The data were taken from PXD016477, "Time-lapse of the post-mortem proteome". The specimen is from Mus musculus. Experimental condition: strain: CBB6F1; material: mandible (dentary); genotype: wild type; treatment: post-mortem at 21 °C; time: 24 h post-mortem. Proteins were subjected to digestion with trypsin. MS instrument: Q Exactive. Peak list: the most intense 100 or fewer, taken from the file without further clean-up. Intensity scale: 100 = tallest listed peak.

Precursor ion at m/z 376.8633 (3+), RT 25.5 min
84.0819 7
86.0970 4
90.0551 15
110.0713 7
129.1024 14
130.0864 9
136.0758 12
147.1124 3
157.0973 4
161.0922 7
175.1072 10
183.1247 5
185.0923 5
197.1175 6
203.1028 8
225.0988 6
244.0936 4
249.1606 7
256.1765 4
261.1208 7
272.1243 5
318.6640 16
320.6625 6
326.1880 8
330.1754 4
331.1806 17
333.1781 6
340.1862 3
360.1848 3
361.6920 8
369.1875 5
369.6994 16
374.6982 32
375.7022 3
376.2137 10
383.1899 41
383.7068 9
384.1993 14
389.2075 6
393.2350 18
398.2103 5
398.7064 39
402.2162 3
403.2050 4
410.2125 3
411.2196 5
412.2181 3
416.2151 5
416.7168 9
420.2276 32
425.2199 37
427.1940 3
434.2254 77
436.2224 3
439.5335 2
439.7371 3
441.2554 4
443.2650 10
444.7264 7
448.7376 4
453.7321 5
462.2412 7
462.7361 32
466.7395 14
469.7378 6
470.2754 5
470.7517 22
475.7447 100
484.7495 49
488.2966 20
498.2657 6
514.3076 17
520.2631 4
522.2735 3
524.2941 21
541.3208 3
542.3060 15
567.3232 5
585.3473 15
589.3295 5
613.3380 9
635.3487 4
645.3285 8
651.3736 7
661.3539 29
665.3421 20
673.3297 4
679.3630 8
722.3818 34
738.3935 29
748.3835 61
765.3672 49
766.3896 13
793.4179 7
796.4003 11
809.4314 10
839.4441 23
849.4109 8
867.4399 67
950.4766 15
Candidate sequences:
#1 TTSHGRVGATAA [very high, 99%]
Modified residues: none
Theoretical neutral mass: 1127.5683 Da
Intensity explained: 38%
Bonds covered: 8 of 11
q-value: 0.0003
Order not shown by the fragments: G5-R6, V7-G8
Assignments:
y(1)	90.06
imm. H	110.07
y(2)	161.09
a(2)	175.11
b(2)-H2O	185.09
b(2)	203.10
b(3)-H2O	272.12
b(6)^2+	320.66
y(4)	333.18
b(8)^2+	398.71
y(9)-H2O^2+	411.22
y(9)^2+	420.23
b(9)-H2O^2+	425.22
b(4)	427.19
b(9)^2+	434.23
b(10)-H2O^2+	475.74
b(10)^2+	484.75
b(11)^2+	520.26
b(8)	796.40
y(9)	839.44
b(9)	867.44
b(10)-H2O	950.48